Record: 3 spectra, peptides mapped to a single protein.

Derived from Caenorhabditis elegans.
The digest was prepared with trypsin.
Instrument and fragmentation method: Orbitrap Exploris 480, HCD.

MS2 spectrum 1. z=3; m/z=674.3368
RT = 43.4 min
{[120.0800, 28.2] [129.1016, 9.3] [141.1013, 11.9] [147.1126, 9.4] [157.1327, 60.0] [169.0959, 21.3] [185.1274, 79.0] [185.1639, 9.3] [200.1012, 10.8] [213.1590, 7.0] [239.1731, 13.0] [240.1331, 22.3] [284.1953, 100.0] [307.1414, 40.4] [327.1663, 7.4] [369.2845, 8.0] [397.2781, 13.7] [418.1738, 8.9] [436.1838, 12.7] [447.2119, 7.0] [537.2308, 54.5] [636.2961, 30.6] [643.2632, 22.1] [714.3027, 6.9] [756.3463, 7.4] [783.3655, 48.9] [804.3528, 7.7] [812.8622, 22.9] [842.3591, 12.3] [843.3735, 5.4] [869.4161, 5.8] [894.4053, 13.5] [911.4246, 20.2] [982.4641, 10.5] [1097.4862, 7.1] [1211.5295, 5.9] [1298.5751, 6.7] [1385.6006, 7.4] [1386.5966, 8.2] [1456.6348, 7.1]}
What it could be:
* AIVLPAASSNDAQFVTEC[Carbamidomethyl]K	firm
Peak assignments:
{[120.0800, 28.2] [imm(F)] [129.1016, 9.3] [y1-H2O+] [141.1013, 11.9] [internal PA-CO] [147.1126, 9.4] [y1+] [157.1327, 60.0] [a2+] [169.0959, 21.3] [internal PA] [185.1274, 79.0] [b2+] [185.1639, 9.3] [internal IV-CO] [200.1012, 10.8] [internal AQ] [213.1590, 7.0] [internal IV] [239.1731, 13.0] [unassigned] [240.1331, 22.3] [internal PAA] [284.1953, 100.0] [b3+] [307.1414, 40.4] [y2+] [327.1663, 7.4] [internal PAAS] [369.2845, 8.0] [a4+] [397.2781, 13.7] [b4+] [418.1738, 8.9] [y3-H2O+] [436.1838, 12.7] [y3+] [447.2119, 7.0] [y7-H2O++] [537.2308, 54.5] [y4+] [636.2961, 30.6] [y5+] [643.2632, 22.1] [unassigned] [714.3027, 6.9] [unassigned] [756.3463, 7.4] [unassigned] [783.3655, 48.9] [y6+] [804.3528, 7.7] [y15-NH3++] [812.8622, 22.9] [y15++] [842.3591, 12.3] [unassigned] [843.3735, 5.4] [unassigned] [869.4161, 5.8] [unassigned] [894.4053, 13.5] [y7-NH3+] [911.4246, 20.2] [y7+] [982.4641, 10.5] [y8+] [1097.4862, 7.1] [y9+] [1211.5295, 5.9] [y10+] [1298.5751, 6.7] [unassigned] [1385.6006, 7.4] [y12+] [1386.5966, 8.2] [y12+ isotope] [1456.6348, 7.1] [y13+]}

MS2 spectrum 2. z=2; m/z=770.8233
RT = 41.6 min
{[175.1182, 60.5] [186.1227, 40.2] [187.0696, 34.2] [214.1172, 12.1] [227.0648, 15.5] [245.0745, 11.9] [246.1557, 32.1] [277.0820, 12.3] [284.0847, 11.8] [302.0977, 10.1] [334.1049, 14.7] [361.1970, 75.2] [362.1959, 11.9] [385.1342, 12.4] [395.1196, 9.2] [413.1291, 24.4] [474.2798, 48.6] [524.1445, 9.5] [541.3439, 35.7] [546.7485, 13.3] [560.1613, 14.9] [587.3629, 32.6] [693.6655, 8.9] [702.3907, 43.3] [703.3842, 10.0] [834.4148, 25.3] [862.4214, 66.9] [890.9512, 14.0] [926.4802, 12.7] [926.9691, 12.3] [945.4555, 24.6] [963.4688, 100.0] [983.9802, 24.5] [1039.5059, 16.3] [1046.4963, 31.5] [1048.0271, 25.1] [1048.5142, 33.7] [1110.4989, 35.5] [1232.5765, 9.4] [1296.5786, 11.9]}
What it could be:
* EDGEM[Oxidation]TC[Carbamidomethyl]DLLWR	firm
Peak assignments:
{[175.1182, 60.5] [y1+] [186.1227, 40.2] [unassigned] [187.0696, 34.2] [internal GE] [214.1172, 12.1] [unassigned] [227.0648, 15.5] [b2-H2O+] [245.0745, 11.9] [b2+] [246.1557, 32.1] [unassigned] [277.0820, 12.3] [internal EM[Oxidation]] [284.0847, 11.8] [b3-H2O+] [302.0977, 10.1] [b3+] [334.1049, 14.7] [internal GEM[Oxidation]] [361.1970, 75.2] [y2+] [362.1959, 11.9] [unassigned] [385.1342, 12.4] [unassigned] [395.1196, 9.2] [unassigned] [413.1291, 24.4] [b4-H2O+] [474.2798, 48.6] [y3+] [524.1445, 9.5] [internal M[Oxidation]TC[Carbamidomethyl]D] [541.3439, 35.7] [unassigned] [546.7485, 13.3] [y8-H2O++] [560.1613, 14.9] [b5-H2O+] [587.3629, 32.6] [y4+] [693.6655, 8.9] [unassigned] [702.3907, 43.3] [y5+] [703.3842, 10.0] [unassigned] [834.4148, 25.3] [unassigned] [862.4214, 66.9] [y6+] [890.9512, 14.0] [unassigned] [926.4802, 12.7] [unassigned] [926.9691, 12.3] [unassigned] [945.4555, 24.6] [y7-H2O+] [963.4688, 100.0] [y7+] [983.9802, 24.5] [unassigned] [1039.5059, 16.3] [unassigned] [1046.4963, 31.5] [unassigned] [1048.0271, 25.1] [unassigned] [1048.5142, 33.7] [unassigned] [1110.4989, 35.5] [y8+] [1232.5765, 9.4] [y10-CH4SO+] [1296.5786, 11.9] [y10+]}

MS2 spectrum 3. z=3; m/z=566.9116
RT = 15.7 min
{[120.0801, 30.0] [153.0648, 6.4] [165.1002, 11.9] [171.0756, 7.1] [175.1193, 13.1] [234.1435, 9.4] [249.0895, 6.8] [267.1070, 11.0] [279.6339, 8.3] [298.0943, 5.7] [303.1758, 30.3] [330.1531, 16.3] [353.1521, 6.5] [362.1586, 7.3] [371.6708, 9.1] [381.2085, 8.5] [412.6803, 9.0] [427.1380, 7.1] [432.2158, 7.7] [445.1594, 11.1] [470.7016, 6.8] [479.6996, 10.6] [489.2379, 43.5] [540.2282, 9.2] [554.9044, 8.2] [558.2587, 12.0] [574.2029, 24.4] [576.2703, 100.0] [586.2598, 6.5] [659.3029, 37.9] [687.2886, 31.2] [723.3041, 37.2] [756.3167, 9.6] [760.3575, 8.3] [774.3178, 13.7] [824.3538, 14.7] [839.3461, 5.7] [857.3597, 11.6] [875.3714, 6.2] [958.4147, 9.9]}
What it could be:
* FC[Carbamidomethyl]HELSTTM[Oxidation]SGEQR	firm
Peak assignments:
{[120.0801, 30.0] [imm(F)] [153.0648, 6.4] [unassigned] [165.1002, 11.9] [unassigned] [171.0756, 7.1] [unassigned] [175.1193, 13.1] [y1+] [234.1435, 9.4] [unassigned] [249.0895, 6.8] [internal TM[Oxidation]] [267.1070, 11.0] [internal HE] [279.6339, 8.3] [y5-H2O++] [298.0943, 5.7] [internal C[Carbamidomethyl]H] [303.1758, 30.3] [y2+] [330.1531, 16.3] [unassigned] [353.1521, 6.5] [y6-H2O++] [362.1586, 7.3] [y6++] [371.6708, 9.1] [unassigned] [381.2085, 8.5] [unassigned] [412.6803, 9.0] [y7++] [427.1380, 7.1] [internal C[Carbamidomethyl]HE] [432.2158, 7.7] [y3+] [445.1594, 11.1] [b3+] [470.7016, 6.8] [unassigned] [479.6996, 10.6] [b8-H2O++] [489.2379, 43.5] [y4+] [540.2282, 9.2] [unassigned] [554.9044, 8.2] [unassigned] [558.2587, 12.0] [y5-H2O+] [574.2029, 24.4] [b4+] [576.2703, 100.0] [y5+] [586.2598, 6.5] [unassigned] [659.3029, 37.9] [y6-CH4SO+] [687.2886, 31.2] [b5+] [723.3041, 37.2] [y6+] [756.3167, 9.6] [b6-H2O+] [760.3575, 8.3] [y7-CH4SO+] [774.3178, 13.7] [b6+] [824.3538, 14.7] [y7+] [839.3461, 5.7] [unassigned] [857.3597, 11.6] [b7-H2O+] [875.3714, 6.2] [b7+] [958.4147, 9.9] [b8-H2O+]}

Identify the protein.
Regulator of microtubule dynamics protein 1 (rmd-1, P34560).

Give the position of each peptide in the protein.
EDGEMTCDLLWR (28-39), FCHELSTTMSGEQR (43-56), AIVLPAASSNDAQFVTECK (202-220).

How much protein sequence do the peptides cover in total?
45 of 226 residues (20%).